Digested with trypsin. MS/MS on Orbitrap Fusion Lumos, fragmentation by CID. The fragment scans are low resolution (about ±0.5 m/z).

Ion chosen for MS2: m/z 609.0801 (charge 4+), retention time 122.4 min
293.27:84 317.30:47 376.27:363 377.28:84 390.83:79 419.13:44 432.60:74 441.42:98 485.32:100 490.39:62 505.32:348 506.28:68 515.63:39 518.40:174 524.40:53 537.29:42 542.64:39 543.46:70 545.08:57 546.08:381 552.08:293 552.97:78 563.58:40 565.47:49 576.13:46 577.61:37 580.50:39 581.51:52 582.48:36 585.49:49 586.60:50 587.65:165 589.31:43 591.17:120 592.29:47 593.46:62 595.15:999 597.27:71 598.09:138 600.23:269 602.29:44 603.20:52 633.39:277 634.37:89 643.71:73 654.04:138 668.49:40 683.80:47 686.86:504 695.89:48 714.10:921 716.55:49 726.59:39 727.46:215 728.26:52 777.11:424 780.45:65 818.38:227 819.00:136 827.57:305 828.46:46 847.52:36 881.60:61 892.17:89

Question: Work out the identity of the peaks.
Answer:
* 777.11 = b12++
* 376.27 = y1
* 505.32 = y2
* 827.57 = b13++
* 633.39 = y3
* 600.23 = y8++
* 818.38 = b13-H2O++
* 727.46 = b11++
* 654.04 = b10++
* 441.42 = y5++
* 892.17 = b14-H2O++
* 634.37 = y3 isotope
* 377.28 = y1 isotope
* 506.28 = y2 isotope
* 780.45 = y4
* 881.60 = y5

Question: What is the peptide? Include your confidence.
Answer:
1. (tmt)-HVQDQPLGMAFVTFQEK(tmt) [almost certain]

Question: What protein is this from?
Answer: Mechanosensitive cation channel TMEM63A (TMEM63A, O94886), residues 341 to 357.

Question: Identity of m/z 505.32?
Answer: The identity of the m/z 505.32 peak is y2: the last 2 residues (EK), charge 1+.

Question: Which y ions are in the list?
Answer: y1, y2, y3, y4, y5 and y8.